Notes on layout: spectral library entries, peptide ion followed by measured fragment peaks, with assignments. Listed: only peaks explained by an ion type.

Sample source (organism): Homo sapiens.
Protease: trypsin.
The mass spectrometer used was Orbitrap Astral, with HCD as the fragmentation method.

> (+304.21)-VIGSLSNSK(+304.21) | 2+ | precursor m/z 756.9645
376.290	48	a1
404.282	100	b1
451.318	56	y1
517.364	38	b2
538.348	33	y2
574.386	23	b3
652.400	13	y3
661.420	20	b4
739.431	47	y4
861.542	20	b6
996.563	60	y7
1109.644	40	y8
Match confidence: 0.99